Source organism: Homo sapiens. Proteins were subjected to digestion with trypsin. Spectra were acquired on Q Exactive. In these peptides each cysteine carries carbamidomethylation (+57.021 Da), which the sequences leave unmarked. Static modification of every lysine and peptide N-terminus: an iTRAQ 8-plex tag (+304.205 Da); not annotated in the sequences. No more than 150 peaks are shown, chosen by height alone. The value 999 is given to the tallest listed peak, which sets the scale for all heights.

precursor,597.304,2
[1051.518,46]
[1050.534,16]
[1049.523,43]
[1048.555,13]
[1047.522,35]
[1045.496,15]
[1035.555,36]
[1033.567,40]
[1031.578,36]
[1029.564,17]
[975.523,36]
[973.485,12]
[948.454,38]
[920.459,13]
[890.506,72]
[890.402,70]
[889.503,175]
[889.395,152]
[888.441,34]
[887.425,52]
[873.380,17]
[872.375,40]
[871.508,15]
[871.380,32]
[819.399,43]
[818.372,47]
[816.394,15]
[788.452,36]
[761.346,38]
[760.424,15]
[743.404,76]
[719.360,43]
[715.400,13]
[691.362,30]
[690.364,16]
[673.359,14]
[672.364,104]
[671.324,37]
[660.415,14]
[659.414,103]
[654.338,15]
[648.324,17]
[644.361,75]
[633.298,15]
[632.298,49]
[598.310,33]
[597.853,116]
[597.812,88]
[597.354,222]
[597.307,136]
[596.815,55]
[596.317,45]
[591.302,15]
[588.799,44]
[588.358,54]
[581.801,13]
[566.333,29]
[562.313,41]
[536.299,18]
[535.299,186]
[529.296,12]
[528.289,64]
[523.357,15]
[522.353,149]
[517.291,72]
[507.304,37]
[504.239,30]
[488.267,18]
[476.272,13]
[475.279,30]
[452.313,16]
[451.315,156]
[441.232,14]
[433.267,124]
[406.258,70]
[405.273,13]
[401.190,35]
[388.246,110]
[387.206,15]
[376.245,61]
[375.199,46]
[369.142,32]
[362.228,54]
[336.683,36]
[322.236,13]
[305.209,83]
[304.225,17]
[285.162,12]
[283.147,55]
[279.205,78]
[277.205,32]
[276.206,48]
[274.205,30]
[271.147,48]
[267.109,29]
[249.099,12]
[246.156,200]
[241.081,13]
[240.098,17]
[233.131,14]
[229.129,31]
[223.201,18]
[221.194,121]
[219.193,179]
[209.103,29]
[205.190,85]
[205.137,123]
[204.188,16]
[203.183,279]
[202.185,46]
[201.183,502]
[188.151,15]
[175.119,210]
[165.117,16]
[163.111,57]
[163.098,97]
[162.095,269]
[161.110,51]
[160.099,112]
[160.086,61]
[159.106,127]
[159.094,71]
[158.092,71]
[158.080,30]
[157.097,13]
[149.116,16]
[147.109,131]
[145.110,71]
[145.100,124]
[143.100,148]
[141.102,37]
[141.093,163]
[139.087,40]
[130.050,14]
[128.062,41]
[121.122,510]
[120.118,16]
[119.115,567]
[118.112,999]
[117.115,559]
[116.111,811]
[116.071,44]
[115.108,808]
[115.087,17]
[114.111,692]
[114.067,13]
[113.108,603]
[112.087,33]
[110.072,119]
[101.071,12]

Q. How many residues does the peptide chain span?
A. The peptide is 7 residues long.

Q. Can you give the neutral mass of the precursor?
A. 1192.593 Da, from (m/z − 1.00728) × 2.

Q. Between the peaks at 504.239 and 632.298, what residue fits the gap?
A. The distance between the peaks is 128.059, which fits the residue mass of glutamine (Q), 128.059.

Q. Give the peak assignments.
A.
* 101.071 = imm Q
* 112.087 = imm R-NH3
* 113.108 = tag reporter
* 114.111 = tag reporter
* 115.108 = tag reporter
* 116.111 = tag reporter
* 117.115 = tag reporter
* 118.112 = tag reporter
* 119.115 = tag reporter
* 120.118 = tag reporter
* 121.122 = tag reporter
* 158.092 = y1-NH3
* 175.119 = y1
* 229.129 = y2-NH3
* 246.156 = y2
* 375.199 = y3
* 405.273 = a1
* 433.267 = b1
* 504.239 = y4
* 562.313 = b2
* 588.799 = prec-NH3++
* 597.307 = prec++
* 597.812 = prec++ iso1
* 598.310 = prec++ iso2
* 632.298 = y5
* 633.298 = y5 iso1
* 672.364 = b3-H2O
* 690.364 = b3
* 761.346 = y6
* 819.399 = b4
* 920.459 = a5
* 948.454 = b5

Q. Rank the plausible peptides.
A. QEQEEAR
Assignment confidence: confident, 99%
Other candidates: none in contention

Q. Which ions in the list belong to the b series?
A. b1, b2, b3, b4 and b5.

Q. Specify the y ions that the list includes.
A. y1, y2, y3, y4, y5 and y6.

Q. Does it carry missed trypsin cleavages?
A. None were missed.